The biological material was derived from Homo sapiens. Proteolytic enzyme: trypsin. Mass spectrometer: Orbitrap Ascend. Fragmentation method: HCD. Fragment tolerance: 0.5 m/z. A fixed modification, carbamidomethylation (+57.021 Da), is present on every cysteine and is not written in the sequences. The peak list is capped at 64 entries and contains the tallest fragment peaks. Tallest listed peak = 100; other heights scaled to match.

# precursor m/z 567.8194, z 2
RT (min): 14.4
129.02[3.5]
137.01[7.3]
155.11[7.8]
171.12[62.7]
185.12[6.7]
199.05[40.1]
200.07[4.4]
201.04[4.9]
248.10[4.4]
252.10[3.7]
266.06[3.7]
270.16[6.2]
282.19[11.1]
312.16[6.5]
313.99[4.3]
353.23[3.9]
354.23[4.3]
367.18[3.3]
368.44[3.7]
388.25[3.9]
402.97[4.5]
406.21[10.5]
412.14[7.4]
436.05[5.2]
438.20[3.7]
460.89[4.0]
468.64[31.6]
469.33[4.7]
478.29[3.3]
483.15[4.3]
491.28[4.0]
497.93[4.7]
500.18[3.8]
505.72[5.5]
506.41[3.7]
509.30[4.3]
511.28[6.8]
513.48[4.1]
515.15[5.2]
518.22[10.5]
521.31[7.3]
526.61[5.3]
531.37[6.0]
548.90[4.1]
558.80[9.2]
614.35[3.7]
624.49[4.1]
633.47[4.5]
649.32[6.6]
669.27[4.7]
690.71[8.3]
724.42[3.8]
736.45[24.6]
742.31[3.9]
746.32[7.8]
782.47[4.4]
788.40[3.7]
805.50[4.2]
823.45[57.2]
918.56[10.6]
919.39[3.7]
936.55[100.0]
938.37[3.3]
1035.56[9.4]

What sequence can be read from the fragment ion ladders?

The neutral mass calculated from the precursor m/z 567.8194 and charge 2+ is 1133.624 Da.

Take water plus a proton (19.018) as the start and read the y series from the C-terminus:
y? 155.11: +136.09 = a gap, left open
y? 270.16: +115.05 = D
y? 406.21: +136.05 = a gap, left open
y? 521.31: +115.10 = D
y? 649.32: +128.01 = K/Q
y? 736.45: +87.13 = S
y? 823.45: +87.00 = S
y? 936.55: +113.10 = L/I
y? 1035.56: +99.01 = V
Difference between MH+ and the last y ion: 99.07 = V

b fragments, read from the N-terminus, starting with one proton (1.007):
b2 199.05: +198.04 = a gap (could be P + T, or V + V, in either order)
b3 312.16: +113.11 = L/I
b? 614.35: +302.19 = a gap, left open

So far the sequence reads VVLSS(K/Q)D[136.05]D[136.09], with masses in place of the unread parts. Each L may be isoleucine.

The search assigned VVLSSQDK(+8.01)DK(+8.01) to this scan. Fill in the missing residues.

136.05 Da is K(+8.01), whose residues add up to 136.109.
136.09 Da is K(+8.01), whose residues add up to 136.109.
Total: 1133.626 Da calculated, 1133.624 Da from the precursor.

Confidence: 0.99
Labelled peaks:
155.11	y1+
270.16	y2+
406.21	y3+
521.31	y4+
649.32	y5+
736.45	y6+
823.45	y7+
936.55	y8+
468.64	y8++
1035.56	y9+
518.22	y9++
199.05	b2+
312.16	b3+
614.35	b6+
252.10	y2-H2O+
388.25	y3-H2O+
918.56	y8-H2O+
171.12	a2+
558.80	precursor-H2O++